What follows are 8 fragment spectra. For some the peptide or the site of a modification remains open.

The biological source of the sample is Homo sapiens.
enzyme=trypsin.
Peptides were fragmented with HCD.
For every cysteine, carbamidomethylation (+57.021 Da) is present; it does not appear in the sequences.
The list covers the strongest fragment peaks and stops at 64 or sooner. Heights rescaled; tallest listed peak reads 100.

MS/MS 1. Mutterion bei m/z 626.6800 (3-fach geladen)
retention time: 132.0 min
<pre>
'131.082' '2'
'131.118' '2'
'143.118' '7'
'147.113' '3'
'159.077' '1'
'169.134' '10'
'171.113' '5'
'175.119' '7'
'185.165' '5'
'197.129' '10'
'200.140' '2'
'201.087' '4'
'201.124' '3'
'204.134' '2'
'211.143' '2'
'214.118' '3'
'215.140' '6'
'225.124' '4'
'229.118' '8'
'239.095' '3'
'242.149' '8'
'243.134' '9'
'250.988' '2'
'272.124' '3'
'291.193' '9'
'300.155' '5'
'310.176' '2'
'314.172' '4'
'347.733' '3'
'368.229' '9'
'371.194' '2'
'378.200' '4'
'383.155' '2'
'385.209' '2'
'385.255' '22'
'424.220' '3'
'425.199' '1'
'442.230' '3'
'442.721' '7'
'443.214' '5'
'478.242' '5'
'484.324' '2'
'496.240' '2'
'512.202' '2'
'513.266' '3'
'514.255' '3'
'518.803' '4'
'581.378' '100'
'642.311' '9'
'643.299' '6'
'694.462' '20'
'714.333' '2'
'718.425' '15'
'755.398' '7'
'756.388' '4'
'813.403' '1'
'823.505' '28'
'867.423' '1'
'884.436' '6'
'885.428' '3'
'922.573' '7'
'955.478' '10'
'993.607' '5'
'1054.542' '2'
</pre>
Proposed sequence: LQEAAELEAVELPVPIR isolated at M+1 0.90
From protein: Band 3 anion transport protein (SLC4A1, P02730) | Protein positions: 247-263 | Observed mass: 1877.018 Da (M+1 peak) | Residues whose order the peaks leave open: L1-Q2, P15-I16
Explained peaks: internal-AV-28 at 143.118; internal-PV-28 at 169.134; internal-AV at 171.113; y1 at 175.119; internal-PV at 197.129; internal-EA at 201.087; internal-VE-28 at 201.124; internal-LP at 211.143; internal-EL-28 at 215.140; b2-17 at 225.124; internal-VE at 229.118; b2 at 242.149; internal-EL at 243.134; internal-EAA at 272.124; y5^2 at 291.193; internal-EAV at 300.155; internal-AEL at 314.172; y6^2 at 347.733; y3-17 at 368.229; b3 at 371.194; internal-AAEL at 385.209; y3 at 385.255; b4-18 at 424.220; b4-17 at 425.199; b4 at 442.230; internal-AELE at 443.214; y4 at 484.324; b5-17 at 496.240; b5 at 513.266; y5 at 581.378; b6 at 642.311; y6 at 694.462; b7 at 755.398; y7 at 823.505; b8 at 884.436; y8 at 922.573; b9 at 955.478; y9 at 993.607; b10 at 1054.542

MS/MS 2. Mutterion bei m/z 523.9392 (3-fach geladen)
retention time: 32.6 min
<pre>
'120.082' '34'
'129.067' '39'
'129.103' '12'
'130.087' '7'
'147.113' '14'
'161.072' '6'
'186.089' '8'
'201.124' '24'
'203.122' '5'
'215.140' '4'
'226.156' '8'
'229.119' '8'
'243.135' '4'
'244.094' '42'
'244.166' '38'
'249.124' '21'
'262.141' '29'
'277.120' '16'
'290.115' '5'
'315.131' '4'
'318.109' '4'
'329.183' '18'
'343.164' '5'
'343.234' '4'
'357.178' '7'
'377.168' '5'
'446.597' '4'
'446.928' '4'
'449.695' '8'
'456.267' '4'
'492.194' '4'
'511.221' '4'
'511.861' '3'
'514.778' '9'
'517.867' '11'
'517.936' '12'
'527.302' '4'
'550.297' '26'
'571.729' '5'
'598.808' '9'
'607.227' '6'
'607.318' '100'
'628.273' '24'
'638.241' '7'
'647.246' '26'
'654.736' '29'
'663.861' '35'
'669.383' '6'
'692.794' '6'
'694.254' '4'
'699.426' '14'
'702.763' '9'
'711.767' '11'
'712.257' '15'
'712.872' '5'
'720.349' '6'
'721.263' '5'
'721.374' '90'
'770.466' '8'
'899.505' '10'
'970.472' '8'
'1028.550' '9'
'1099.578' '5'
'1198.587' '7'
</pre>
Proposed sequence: GADINAEEAPKMVPK 0.99
From protein: Calcium/calmodulin-dependent protein kinase type IV (CAMK4, Q16566) | Protein positions: 405-419 | Observed mass: 1568.796 Da | Residues whose order the peaks leave open: G1-A2, P10-M12
Explained peaks: b2 at 129.067; y1-18 at 129.103; y1-17 at 130.087; y1 at 147.113; internal-NA at 186.089; internal-DI-28 at 201.124; y2-18 at 226.156; internal-DI at 229.119; b3 at 244.094; y2 at 244.166; internal-NAE at 315.131; a4 at 329.183; internal-DIN at 343.164; y3 at 343.234; b4 at 357.178; y4-18 at 456.267; y9^2 at 514.778; p-18^3 at 517.936; y10^2 at 550.297; y11-17^2 at 598.808; y11^2 at 607.318; y12^2 at 663.861; y6 at 699.426; y13^2 at 721.374; y7 at 770.466; y8 at 899.505; y9 at 1028.550; y10 at 1099.578

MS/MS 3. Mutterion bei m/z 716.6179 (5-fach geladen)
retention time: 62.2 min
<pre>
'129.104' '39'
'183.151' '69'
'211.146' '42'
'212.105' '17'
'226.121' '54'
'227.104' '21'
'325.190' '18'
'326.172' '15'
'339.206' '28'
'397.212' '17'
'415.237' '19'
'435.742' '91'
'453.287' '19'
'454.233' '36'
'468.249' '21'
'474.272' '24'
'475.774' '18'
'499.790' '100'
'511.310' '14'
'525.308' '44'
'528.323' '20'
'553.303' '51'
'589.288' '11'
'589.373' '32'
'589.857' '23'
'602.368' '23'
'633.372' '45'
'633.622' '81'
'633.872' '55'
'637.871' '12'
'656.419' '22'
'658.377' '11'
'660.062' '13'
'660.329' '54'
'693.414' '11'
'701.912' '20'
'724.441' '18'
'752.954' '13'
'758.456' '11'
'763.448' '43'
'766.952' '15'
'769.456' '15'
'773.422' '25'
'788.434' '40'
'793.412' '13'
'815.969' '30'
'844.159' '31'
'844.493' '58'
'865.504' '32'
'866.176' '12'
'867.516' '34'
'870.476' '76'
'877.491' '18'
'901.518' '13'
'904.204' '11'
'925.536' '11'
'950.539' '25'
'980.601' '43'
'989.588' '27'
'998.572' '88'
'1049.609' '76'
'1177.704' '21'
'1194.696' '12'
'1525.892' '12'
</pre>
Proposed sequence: none found
Observed mass: 3578.053 Da

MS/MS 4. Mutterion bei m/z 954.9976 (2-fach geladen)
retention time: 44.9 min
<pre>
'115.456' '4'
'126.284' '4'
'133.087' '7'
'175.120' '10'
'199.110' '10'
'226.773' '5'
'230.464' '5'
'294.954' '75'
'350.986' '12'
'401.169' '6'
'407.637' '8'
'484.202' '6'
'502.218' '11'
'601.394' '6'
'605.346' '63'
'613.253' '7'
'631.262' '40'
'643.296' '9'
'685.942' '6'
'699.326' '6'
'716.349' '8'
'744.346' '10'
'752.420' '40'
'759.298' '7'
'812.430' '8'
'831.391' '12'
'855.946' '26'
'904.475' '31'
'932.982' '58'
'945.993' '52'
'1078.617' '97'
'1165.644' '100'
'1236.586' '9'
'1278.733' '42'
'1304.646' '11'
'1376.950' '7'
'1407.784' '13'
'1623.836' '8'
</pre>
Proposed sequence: TPSSEEISPTKFPGLYR 0.99
From protein: RalA-binding protein 1 (RALBP1, Q15311) | Protein positions: 27-43 | Observed mass: 1907.981 Da | Residues whose order the peaks leave open: S4-E5, P9-K11, P13-Y16
Explained peaks: y1 at 175.120; b2 at 199.110; internal-PSSE at 401.169; b5-18 at 484.202; b5 at 502.218; y5 at 605.346; b6-18 at 613.253; b6 at 631.262; internal-PSSEEI at 643.296; a7 at 716.349; b7 at 744.346; y6 at 752.420; y14^2 at 812.430; y15^2 at 855.946; y16^2 at 904.475; p-18^2 at 945.993; y9 at 1078.617; y10 at 1165.644; y11 at 1278.733; b12 at 1304.646; y12 at 1407.784; y14 at 1623.836

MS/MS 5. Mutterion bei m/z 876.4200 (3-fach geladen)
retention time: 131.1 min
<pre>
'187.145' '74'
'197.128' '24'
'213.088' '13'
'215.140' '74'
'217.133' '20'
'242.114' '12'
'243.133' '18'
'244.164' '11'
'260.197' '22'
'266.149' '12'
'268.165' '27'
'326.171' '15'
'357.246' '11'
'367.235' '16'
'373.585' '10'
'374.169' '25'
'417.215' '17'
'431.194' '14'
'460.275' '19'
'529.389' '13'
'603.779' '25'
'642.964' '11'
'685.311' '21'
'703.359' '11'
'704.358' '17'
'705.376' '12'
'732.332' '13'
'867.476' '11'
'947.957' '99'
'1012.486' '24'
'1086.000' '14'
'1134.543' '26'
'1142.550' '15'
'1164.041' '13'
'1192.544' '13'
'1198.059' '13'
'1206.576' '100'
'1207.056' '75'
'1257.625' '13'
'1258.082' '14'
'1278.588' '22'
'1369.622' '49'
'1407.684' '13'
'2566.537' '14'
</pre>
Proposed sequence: ITSGPFEPDLYKSEMEVQDAELK isolated at M+1 0.90
From protein: Proliferation-associated protein 2G4 (PA2G4, Q9UQ80) | Protein positions: 333-355 | Observed mass: 2626.238 Da (M+1 peak) | Residues whose order the peaks leave open: I1-T2, S3-G4, P8-K12, S13-V17, Q18-D19, A20-E21, L22-K23
Explained peaks: a2 at 187.145; b2-18 at 197.128; internal-PD at 213.088; b2 at 215.140; internal-SGP at 242.114; internal-EL at 243.133; y2 at 260.197; internal-PDL at 326.171; internal-PFE at 374.169; internal-GPFE at 431.194; y4 at 460.275; y6 at 703.359; internal-PDLYKS at 704.358; y16^2 at 947.957; y17^2 at 1012.486; y18^2 at 1086.000; y19^2 at 1134.543; y21-17^2 at 1198.059; y21^2 at 1206.576; y11 at 1278.588

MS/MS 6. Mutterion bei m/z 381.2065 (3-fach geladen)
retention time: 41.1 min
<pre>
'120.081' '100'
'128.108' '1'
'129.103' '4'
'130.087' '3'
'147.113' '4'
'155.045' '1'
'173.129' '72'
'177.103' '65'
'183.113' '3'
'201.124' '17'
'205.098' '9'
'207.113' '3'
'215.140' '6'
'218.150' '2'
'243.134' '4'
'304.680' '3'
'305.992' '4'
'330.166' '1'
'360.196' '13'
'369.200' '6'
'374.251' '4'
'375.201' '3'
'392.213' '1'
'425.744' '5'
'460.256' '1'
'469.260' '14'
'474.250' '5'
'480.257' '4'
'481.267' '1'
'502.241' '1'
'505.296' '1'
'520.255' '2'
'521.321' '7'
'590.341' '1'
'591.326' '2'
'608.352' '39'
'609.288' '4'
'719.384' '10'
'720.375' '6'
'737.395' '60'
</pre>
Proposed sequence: GFSLESFRAK 0.99
From protein: Kinetochore-associated protein DSN1 homolog (DSN1, Q9H410) | Protein positions: 158-167 | Observed mass: 1140.598 Da | Residues whose order the peaks leave open: G1-F2
Explained peaks: F immonium at 120.081; y1-18 at 129.103; y1-17 at 130.087; y1 at 147.113; a2 at 177.103; y2-17 at 201.124; b2 at 205.098; internal-LE-28 at 215.140; y2 at 218.150; internal-LE at 243.134; y5^2 at 304.680; internal-SLE at 330.166; y6-18^2 at 360.196; y6^2 at 369.200; y3 at 374.251; p-18^3 at 375.201; y7^2 at 425.744; y8-18^2 at 460.256; y8^2 at 469.260; internal-ESFR at 520.255; y4 at 521.321; y5-18 at 590.341; y5-17 at 591.326; y5 at 608.352; y6-18 at 719.384; y6-17 at 720.375; y6 at 737.395

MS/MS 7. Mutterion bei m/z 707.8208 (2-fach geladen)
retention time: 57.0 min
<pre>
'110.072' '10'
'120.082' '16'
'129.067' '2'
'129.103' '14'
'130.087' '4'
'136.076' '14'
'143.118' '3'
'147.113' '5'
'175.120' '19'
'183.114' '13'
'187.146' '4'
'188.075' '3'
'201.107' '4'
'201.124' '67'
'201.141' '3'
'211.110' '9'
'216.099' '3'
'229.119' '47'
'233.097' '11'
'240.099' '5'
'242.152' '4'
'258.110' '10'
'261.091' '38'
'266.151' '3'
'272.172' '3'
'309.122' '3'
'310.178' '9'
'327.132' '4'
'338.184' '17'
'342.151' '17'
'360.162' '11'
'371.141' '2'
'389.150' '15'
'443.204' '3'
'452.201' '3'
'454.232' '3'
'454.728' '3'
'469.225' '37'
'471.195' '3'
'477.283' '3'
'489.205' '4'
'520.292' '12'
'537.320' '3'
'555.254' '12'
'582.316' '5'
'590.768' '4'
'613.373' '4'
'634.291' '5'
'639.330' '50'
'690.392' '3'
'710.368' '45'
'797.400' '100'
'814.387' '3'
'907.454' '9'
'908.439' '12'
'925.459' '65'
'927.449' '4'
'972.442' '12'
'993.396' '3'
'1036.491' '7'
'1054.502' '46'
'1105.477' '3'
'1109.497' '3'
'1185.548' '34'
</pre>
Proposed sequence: EVMEQSAGIMYR isolated at M+1 0.90
From protein: Ly6/PLAUR domain-containing protein 1 (LYPD1, Q8N2G4) | Protein positions: 57-68 | Observed mass: 1413.627 Da (M+1 peak) | Residues whose order the peaks leave open: E1-V2
Explained peaks: internal-AG at 129.067; Y immonium at 136.076; y1 at 175.120; a2 at 201.124; b2-18 at 211.110; internal-QS at 216.099; b2 at 229.119; internal-ME-28 at 233.097; internal-EQ-18 at 240.099; internal-AGI at 242.152; internal-EQ at 258.110; internal-ME at 261.091; y2 at 338.184; b3-18 at 342.151; b3 at 360.162; internal-MEQ-18 at 371.141; internal-MEQ at 389.150; y3-17 at 452.201; y8-18^2 at 454.232; y3 at 469.225; b4-18 at 471.195; b4 at 489.205; y4 at 582.316; y11-17^2 at 634.291; y5 at 639.330; y6 at 710.368; y7 at 797.400; y8-18 at 907.454; y8-17 at 908.439; y8 at 925.459; y9-18 at 1036.491; y9 at 1054.502; y10 at 1185.548

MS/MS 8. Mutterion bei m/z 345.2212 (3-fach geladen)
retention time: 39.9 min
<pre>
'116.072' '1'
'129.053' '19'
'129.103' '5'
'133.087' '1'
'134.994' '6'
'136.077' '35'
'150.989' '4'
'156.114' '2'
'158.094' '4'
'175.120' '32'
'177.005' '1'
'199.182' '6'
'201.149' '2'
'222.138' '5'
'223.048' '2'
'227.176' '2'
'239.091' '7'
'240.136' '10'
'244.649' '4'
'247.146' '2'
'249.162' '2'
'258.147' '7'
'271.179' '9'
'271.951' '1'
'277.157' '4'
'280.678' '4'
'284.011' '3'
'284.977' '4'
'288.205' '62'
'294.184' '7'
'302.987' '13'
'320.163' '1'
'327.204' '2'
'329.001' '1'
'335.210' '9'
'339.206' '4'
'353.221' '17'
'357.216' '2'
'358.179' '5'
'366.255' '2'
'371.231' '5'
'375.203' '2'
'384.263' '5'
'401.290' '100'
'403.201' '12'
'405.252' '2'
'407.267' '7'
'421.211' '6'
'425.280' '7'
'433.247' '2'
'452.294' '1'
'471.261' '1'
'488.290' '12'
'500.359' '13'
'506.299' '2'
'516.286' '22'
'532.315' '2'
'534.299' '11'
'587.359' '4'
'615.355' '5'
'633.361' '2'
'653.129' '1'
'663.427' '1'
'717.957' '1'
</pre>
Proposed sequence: EKIYVLLR 0.99
From protein: Enhancer of rudimentary homolog (ERH, P84090) | Protein positions: 89-96 | Observed mass: 1032.642 Da | Residues whose order the peaks leave open: E1-K2
Explained peaks: Y immonium at 136.077; y1-17 at 158.094; y1 at 175.120; internal-LL-28 at 199.182; y3^2 at 201.149; internal-LL at 227.176; b2-18 at 240.136; internal-IY-28 at 249.162; b2 at 258.147; y2-17 at 271.179; internal-IY at 277.157; y2 at 288.205; b3-18 at 353.221; b3 at 371.231; y3-17 at 384.263; y3 at 401.290; internal-KIY at 405.252; y4 at 500.359; a4 at 506.299; b4-18 at 516.286; b4 at 534.299; b5-18 at 615.355; b5 at 633.361; y5 at 663.427